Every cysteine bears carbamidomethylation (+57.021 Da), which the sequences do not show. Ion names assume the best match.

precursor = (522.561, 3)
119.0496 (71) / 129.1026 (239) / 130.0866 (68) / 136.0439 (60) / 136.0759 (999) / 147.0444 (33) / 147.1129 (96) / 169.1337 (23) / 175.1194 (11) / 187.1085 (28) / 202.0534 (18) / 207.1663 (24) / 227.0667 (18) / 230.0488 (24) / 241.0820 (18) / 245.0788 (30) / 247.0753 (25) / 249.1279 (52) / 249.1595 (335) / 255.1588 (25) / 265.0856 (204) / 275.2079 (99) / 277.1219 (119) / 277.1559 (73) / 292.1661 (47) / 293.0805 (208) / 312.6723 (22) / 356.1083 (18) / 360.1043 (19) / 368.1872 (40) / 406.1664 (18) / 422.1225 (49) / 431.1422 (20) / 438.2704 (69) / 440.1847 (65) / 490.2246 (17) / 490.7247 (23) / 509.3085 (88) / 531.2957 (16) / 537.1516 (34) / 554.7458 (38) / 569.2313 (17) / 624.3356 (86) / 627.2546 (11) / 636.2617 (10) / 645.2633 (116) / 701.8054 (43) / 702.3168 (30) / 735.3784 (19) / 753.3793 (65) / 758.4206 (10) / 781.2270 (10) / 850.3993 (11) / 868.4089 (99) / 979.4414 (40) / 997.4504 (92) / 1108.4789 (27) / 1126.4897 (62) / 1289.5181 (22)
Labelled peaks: y1-18 = 129.1026 | y1-17 = 130.0866 | imm(Y) = 136.0759 | y1 = 147.1129 | int(ED-18) = 227.0667 | int(ED) = 245.0788 | int(LM[+31.9898]-28) = 249.1279 | a2 = 249.1595 | y4^2+ = 255.1588 | int(M[+31.9898]E-28) = 265.0856 | y2 = 275.2079 | int(LM[+31.9898]) = 277.1219 | b2 = 277.1559 | int(YK) = 292.1661 | int(M[+31.9898]E) = 293.0805 | y5^2+ = 312.6723 | int(DED) = 360.1043 | y6-18^2+ = 368.1872 | int(LM[+31.9898]E) = 406.1664 | int(M[+31.9898]EE) = 422.1225 | int(DEDA) = 431.1422 | y3 = 438.2704 | b3 = 440.1847 | y8-18^2+ = 490.2246 | y4 = 509.3085 | int(M[+31.9898]EED) = 537.1516 | y9-18^2+ = 554.7458 | b4 = 569.2313 | y5 = 624.3356 | y10-18^2+ = 636.2617 | y10^2+ = 645.2633 | y11^2+ = 701.8054 | y6 = 753.3793 | y7-18 = 850.3993 | y7 = 868.4089 | y8-18 = 979.4414 | y8 = 997.4504 | y9-18 = 1108.4789 | y9 = 1126.4897 | y10 = 1289.5181
Potential peptides:
- YLM[+31.9898]EEDEDAYKK | 0.90
Modifications: dioxidation on M3 | Calculated mass: 1564.6603 Da | Bonds covered: 11 of 11 | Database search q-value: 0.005 | Taxon: Homo sapiens | Observed mass: 1564.661 Da | Stretches of unproven order: none

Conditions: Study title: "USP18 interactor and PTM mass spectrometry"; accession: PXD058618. Sample species: Homo sapiens. Recorded for this sample: strain: HEK293T; material: cells (immunoprecipitate gel band); extract: anti-FLAG immunoprecipitation. The proteins underwent trypsin digestion. Fragmentation: HCD; instrument: Q Exactive HF.